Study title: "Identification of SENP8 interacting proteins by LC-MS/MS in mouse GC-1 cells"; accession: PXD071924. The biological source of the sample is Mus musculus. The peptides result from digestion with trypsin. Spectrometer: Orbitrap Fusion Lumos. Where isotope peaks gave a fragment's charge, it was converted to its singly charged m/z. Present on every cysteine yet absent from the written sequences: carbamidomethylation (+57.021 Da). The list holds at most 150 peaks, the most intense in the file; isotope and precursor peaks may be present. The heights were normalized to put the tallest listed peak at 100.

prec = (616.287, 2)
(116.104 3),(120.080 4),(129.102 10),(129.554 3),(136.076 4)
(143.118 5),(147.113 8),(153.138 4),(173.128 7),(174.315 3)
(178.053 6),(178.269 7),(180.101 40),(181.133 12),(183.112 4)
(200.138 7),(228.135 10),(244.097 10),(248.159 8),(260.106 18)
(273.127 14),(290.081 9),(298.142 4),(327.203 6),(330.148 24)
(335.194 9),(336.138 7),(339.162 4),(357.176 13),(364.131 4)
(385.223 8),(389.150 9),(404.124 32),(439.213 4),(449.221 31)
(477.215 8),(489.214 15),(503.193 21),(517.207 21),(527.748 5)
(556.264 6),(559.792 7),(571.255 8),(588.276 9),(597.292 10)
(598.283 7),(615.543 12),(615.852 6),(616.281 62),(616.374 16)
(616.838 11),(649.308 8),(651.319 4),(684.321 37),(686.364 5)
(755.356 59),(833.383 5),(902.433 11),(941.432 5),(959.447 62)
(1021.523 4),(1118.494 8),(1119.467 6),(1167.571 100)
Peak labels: 120.080 = F immonium; 129.102 = y1-H2O; 147.113 = y1; 248.159 = y2; 273.127 = b2; 330.148 = b3; 335.194 = y3; 336.138 = int. MGF; 449.221 = a4; 477.215 = b4; 597.292 = y5; 684.321 = y6; 755.356 = y7; 902.433 = y8; 941.432 = y9-H2O; 959.447 = y9
Ranked matches:
1. (+27.99)-LMGFASFDSTK, probability 75%
2. something else, probability 25%
Neutral mass: 1230.559 Da